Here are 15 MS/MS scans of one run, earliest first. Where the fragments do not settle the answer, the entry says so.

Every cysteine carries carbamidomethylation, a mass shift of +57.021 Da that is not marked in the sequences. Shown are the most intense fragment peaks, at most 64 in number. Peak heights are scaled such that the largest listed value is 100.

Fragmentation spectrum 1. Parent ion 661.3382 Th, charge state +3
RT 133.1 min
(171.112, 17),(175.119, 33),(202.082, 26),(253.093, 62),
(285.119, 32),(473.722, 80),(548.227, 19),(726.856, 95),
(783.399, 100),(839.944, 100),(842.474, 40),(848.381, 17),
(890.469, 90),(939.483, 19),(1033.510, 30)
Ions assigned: 175.12 y(1) +R, 726.86 y(12)++, 783.40 y(13)++ +I, 839.94 y(14)++ +L, 890.47 y(15)++ +T, 202.08 b(2) +NS, 285.12 b(3)-H2O
Best hit: NSTLIQTDRFALSETER with an M+1 precursor 0.90
Calculated mass: 1979.9912 Da
Source protein: NADH-quinone oxidoreductase subunit E (nuoE, Q88FH4)
Taxon: Pseudomonas putida

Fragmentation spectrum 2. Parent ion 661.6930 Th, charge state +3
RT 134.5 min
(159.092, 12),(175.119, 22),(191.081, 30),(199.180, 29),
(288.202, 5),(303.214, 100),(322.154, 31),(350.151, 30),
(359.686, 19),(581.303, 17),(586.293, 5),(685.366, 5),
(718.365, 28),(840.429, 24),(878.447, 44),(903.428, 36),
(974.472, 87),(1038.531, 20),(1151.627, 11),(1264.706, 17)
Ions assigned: 175.12 y(1) +R, 303.21 y(2) +K, 581.30 y(4) +YD, 718.37 y(5) +H, 359.69 y(5)++, 878.45 y(14)++, 1038.53 b(9), 1151.63 b(10) +I, 1264.71 b(11) +L, 840.43 b(14)++ +HYD, 199.18 a(2), 159.09 imm W
Best hit: LLWARPDGEILHYDKR with an M+1 precursor 0.90
Calculated mass: 1981.0534 Da
Source protein: Omega-amidase YafV (PP_0859, Q88PJ1)
Taxon: Pseudomonas putida

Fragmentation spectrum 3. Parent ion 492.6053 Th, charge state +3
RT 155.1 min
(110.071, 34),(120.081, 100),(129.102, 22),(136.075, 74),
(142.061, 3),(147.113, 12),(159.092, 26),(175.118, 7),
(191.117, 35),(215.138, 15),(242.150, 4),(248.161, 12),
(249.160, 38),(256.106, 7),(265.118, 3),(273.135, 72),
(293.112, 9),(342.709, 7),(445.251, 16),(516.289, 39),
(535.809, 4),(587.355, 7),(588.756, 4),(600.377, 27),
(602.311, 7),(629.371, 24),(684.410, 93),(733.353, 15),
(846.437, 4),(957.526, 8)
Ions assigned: 175.12 y(1) +R, 445.25 y(4) +AQA, 516.29 y(5) +A, 629.37 y(6) +L, 602.31 b(6), 733.35 b(7) +M, 846.44 b(8) +L
Best hit: KDSSLAMLLAAQAR with an M+1 precursor 0.90
Calculated mass: 1473.7973 Da
Source protein: Glutathione synthetase (gshB, Q88D35)
Taxon: Pseudomonas putida

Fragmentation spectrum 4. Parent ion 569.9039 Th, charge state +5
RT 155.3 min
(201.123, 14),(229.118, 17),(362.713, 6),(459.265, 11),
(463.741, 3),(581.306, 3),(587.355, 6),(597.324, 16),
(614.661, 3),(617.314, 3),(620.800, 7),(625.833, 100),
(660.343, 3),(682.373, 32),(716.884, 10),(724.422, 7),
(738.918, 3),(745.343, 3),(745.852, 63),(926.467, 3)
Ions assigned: 459.27 y(4), 587.36 y(5) +K, 724.42 y(6) +H, 362.71 y(6)++, 926.47 y(8) +SD, 463.74 y(8)++, 597.32 y(11)++ +GPL, 625.83 y(12)++ +G, 682.37 y(13)++ +I, 738.92 y(14)++ +I, 229.12 b(2) +VE, 617.31 y(12)-NH3++, 201.12 a(2)
Best hit: VETATADALHCVVIIGGPLSDHKGINR with an M+2 precursor 0.90
Calculated mass: 2842.4760 Da
Source protein: Pyruvate kinase (pykA, Q88N54)
Taxon: Pseudomonas putida

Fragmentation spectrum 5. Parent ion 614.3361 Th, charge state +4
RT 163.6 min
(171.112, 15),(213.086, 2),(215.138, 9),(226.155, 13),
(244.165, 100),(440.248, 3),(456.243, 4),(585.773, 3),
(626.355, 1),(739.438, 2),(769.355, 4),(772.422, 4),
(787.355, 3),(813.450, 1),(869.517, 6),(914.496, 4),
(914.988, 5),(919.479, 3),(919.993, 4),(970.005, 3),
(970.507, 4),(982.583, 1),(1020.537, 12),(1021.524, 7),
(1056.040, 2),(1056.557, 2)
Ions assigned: 244.17 y(2) +PK, 456.24 y(4) +PD, 982.58 y(9), 171.11 b(2) +VA, 226.16 y(2)-H2O, 213.09 internal PD, 215.14 internal LT, 440.25 internal KVPD
Best hit: VATTGDDAREGLTAIISVKVPDPK with an M+1 precursor 0.60

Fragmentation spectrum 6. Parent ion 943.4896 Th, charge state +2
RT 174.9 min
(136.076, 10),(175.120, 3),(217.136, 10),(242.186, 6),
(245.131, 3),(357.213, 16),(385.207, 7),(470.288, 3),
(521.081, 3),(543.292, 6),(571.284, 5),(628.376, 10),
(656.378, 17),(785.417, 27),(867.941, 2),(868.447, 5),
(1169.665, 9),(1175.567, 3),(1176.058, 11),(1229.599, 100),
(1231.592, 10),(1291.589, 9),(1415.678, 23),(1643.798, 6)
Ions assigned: 175.12 y(1) +R, 1229.60 y(11), 1415.68 y(12) +W, 1643.80 y(14) +DI, 242.19 b(2) +LK, 357.21 b(3) +D, 656.38 b(5) +IW, 543.29 internal KDIW
Best hit: LKDIWPSDAEIDEVVR with an M+1 precursor 0.45; else LKDIWPSDEEIDAVVR with an M+1 precursor 0.45

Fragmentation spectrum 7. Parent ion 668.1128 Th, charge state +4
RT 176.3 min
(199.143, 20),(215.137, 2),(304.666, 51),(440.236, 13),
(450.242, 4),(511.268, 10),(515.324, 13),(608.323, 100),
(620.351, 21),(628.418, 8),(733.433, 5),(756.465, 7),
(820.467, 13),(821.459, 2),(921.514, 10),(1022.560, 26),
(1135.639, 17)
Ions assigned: 440.24 y(4), 511.27 y(5) +A, 608.32 y(6) +P, 304.67 y(6)++, 215.14 internal LT
Best hit: KSILTVDKMVFVNLGEDGLPAAHGR with an M+2 precursor 0.55

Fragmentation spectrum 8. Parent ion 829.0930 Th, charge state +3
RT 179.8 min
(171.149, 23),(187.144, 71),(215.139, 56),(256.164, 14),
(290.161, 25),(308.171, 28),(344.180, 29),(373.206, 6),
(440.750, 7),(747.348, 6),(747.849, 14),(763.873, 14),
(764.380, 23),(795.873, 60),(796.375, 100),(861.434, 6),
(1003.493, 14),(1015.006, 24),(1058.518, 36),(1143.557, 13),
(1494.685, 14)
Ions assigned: 1003.49 y(7), 1015.01 y(16)++, 1058.52 y(17)++ +S, 1143.56 y(19)++ +GI, 256.16 b(3) +VVG, 171.15 a(2)
Best hit: VVGISPDTLQDEVKPEIYYYR with an M+1 precursor 0.90
Calculated mass: 2483.2584 Da
Source protein: Membrane fusion protein (MFP) family protein (PP_0803, Q88PP5)
Taxon: Pseudomonas putida

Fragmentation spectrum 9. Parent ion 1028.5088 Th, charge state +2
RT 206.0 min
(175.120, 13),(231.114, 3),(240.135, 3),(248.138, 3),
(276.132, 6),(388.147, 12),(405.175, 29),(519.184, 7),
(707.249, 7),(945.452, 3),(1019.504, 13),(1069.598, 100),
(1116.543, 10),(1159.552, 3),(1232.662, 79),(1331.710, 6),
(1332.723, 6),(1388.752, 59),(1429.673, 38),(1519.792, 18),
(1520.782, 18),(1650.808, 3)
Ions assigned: 175.12 y(1) +R, 1069.60 y(10), 1232.66 y(11) +Y, 1331.71 y(12) +V, 1388.75 y(13) +G, 1519.79 y(14) +M, 1650.81 y(15) +M, 276.13 b(2) +QF, 405.18 b(3) +E, 388.15 b(3)-NH3, 519.18 b(4)-NH3, 707.25 b(6)-NH3, 248.14 a(2), 1019.50 precursor-NH3++, 1332.72 y(12) iso1, 1520.78 y(14) iso1
Best hit: QFEMMGVYPLNESVAIAR with an M+1 precursor 0.90
Calculated mass: 2053.9965 Da
Source protein: Probable alpha-L-glutamate ligase (rimK, Q88R85)
Taxon: Pseudomonas putida

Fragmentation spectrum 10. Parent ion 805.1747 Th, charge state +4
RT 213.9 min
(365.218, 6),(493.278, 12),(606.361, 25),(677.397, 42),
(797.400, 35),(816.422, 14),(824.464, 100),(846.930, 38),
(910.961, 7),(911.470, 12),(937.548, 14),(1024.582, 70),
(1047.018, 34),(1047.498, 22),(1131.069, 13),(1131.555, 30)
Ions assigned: 365.22 y(3) +FAK, 493.28 y(4) +Q, 606.36 y(5) +L, 677.40 y(6) +A, 824.46 y(7) +F, 937.55 y(8) +I, 1024.58 y(9) +S, 797.40 b(15)++, 846.93 b(16)++ +V, 910.96 b(17)++ +Q, 1047.02 b(21)++, 1131.07 b(23)-H2O++, 1131.56 b(23)-NH3++, 911.47 b(17)++ iso1
Best hit: ALMSDDHLKPGDTVLVQGTGGVSIFALQFAK with an M+2 precursor 0.90
Calculated mass: 3214.6696 Da
Source protein: Alcohol dehydrogenase, zinc-containing (PP_4760, Q88DR3)
Taxon: Pseudomonas putida

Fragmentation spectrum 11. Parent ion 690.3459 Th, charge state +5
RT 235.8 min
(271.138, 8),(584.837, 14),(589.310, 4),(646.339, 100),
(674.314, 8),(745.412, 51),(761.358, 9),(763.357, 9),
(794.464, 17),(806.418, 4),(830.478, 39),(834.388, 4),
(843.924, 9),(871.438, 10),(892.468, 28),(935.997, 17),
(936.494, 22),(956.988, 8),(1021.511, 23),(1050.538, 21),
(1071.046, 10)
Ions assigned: 589.31 y(5), 646.34 y(6) +G, 745.41 y(7) +V, 892.47 y(8) +F, 1050.54 y(10) +SA, 871.44 y(18)++, 763.36 b(8), 834.39 b(9) +A, 674.31 b(7)-H2O
Best hit: TTGFDAVAAEGGSAAVEAVGAAHNAGISAFVGEELAK with an M+2 precursor 0.40; else TTGFDAVAAEGGSAAVEAVGAAHDAGISAFVGEELAK with an M+1 precursor 0.10; else TTGFDAVAAEGGSAAVEAVGAAHN[+0.9840]AGISAFVGEELAK with an M+1 precursor 0.05

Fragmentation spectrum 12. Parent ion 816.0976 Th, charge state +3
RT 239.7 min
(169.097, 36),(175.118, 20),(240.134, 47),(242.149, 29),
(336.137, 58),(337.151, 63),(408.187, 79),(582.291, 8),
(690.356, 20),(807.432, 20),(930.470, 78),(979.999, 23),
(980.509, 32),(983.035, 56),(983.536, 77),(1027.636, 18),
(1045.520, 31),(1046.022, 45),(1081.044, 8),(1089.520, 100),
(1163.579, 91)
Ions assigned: 175.12 y(1) +R, 807.43 y(15)++, 930.47 y(17)++ +MD, 980.00 y(18)++ +V, 1045.52 y(19)++ +M, 1081.04 y(20)++ +A, 980.51 y(18)++ iso1, 1046.02 y(19)++ iso1
Best hit: LGLAMVMDGNELVGIVTDGDLRR with an M+2 precursor 0.90
Calculated mass: 2443.2563 Da
Source protein: Arabinose 5-phosphate isomerase (PP_1806, Q88LX1)
Taxon: Pseudomonas putida

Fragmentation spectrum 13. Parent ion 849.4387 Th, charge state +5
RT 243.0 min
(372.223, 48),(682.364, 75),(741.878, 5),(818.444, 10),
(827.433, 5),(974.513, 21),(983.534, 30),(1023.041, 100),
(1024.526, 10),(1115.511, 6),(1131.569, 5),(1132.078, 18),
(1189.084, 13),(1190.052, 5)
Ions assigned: 974.51 y(17)++, 1023.04 y(18)++ +P, 682.36 y(18)+++, 1131.57 y(20)++ +GC, 1189.08 y(21)++ +D, 741.88 b(15)++, 1132.08 y(20)++ iso1
Best hit: LFTVTTAGESHGPALVAIVDGCPPGLEISLADLQHDLDRR with an M+2 precursor 0.35; else LFTVTTAGESHGPALVAIVDGCPPGLELSLADLQHDLDRR with an M+2 precursor 0.15; else LFTVTTAGESHGPALVAIVDGCPPGLEITLGDLQHDLDRR with an M+2 precursor 0.15

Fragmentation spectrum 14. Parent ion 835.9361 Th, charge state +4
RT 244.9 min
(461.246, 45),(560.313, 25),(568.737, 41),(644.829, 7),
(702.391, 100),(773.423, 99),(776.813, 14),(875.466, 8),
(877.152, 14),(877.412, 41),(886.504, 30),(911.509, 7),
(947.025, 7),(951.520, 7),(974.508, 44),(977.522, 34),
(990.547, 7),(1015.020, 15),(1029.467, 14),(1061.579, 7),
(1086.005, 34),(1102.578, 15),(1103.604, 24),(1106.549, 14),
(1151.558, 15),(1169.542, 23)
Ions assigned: 702.39 y(7), 773.42 y(8) +A, 886.50 y(9) +L, 990.55 b(10), 1103.60 b(11) +I
Best hit: VIGGLFFAGQINGTTGYEEAGAQGLLAGTNAALR with an M+3 precursor 0.50; else VIGGLFFAGQIN[+0.9840]GTTGYEEAGAQGLLAGTNAALR with an M+2 precursor 0.10

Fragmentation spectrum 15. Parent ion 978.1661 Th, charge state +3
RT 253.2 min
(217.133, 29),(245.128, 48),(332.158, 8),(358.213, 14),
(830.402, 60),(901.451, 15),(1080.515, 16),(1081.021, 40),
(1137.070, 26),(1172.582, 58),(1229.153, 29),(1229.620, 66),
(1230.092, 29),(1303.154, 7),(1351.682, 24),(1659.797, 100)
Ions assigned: 1659.80 y(14), 830.40 y(14)++, 1080.52 y(19)++, 1137.07 y(20)++ +L, 1172.58 y(21)++ +A, 1351.68 b(14)-NH3, 217.13 internal PF-CO, 245.13 internal PF, 332.16 internal SPF, 358.21 internal PFI, 1081.02 y(19)++ iso1
Best hit: AASPFIALNMAAIPKDLMESELFGHEK with an M+2 precursor 0.45; else ASAPFIALNMAAIPKDLMESELFGHEK with an M+2 precursor 0.15

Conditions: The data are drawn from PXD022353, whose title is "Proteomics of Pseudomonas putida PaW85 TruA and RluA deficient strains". In terms of species, the sample is from Pseudomonas putida KT2440. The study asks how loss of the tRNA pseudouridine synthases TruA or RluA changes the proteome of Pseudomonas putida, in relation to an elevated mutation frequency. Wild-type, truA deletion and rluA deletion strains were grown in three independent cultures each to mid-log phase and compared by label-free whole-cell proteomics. Digested with trypsin. Run on LTQ Orbitrap XL.